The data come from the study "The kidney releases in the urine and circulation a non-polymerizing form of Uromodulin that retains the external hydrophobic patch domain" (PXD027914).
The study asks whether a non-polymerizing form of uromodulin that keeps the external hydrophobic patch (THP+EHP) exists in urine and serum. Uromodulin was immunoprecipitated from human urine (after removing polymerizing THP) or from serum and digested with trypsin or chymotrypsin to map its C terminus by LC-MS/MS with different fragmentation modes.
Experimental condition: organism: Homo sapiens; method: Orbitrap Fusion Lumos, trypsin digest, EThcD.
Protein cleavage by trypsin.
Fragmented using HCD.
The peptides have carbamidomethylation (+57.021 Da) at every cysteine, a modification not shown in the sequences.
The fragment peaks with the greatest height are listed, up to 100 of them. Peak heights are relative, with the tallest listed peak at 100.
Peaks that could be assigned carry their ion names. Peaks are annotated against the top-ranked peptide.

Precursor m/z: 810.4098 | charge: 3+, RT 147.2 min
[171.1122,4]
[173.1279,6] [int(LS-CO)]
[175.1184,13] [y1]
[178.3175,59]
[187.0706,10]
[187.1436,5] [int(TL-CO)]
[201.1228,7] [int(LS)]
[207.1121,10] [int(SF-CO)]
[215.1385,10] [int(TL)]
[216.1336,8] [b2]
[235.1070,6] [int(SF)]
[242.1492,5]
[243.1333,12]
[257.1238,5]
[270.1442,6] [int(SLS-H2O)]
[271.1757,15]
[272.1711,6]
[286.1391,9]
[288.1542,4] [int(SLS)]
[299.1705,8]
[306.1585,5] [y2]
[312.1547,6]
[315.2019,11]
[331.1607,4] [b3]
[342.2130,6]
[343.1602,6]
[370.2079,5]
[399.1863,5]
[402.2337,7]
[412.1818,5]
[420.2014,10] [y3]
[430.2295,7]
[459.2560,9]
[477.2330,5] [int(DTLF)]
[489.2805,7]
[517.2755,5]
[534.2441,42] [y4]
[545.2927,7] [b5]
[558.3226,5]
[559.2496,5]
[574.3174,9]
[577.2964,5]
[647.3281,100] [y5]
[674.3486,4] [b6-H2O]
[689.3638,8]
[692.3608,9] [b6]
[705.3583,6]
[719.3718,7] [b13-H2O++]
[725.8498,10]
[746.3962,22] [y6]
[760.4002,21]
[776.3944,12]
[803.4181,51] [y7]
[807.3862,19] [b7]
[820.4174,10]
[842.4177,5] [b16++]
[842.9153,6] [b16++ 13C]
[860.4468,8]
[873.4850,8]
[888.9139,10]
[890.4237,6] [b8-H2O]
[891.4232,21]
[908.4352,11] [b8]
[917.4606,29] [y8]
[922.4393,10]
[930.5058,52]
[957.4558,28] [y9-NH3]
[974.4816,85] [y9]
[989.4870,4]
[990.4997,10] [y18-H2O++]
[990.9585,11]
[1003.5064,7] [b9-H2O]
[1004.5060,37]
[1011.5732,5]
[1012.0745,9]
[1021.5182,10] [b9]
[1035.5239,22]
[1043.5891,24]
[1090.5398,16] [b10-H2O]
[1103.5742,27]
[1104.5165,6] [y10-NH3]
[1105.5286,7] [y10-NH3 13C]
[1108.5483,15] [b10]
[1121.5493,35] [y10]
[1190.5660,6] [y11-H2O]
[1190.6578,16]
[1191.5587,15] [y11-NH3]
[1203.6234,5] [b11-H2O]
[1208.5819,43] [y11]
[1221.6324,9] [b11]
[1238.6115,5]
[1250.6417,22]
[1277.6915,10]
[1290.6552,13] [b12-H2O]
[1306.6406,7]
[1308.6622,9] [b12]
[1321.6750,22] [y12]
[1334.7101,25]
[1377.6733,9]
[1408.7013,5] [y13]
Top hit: SKDTLFDTLSLSFGNGVINNMR (almost certain)
Elemental formula: C105H169N29O35S
Share of listed intensity explained: 54%
Precursor neutral mass: 2428.208 Da
Residues the ladder does not order: S1-K2, T4-L5
Probable co-eluting peptide: HLTTIYISHGDPDYYFGLDTLTAAFPDAK, charge 4, m/z 811.40; its peaks: 430.2295 [y4] | 577.2964 [y5] | 820.4174 [y8] | 1238.6115 [b11]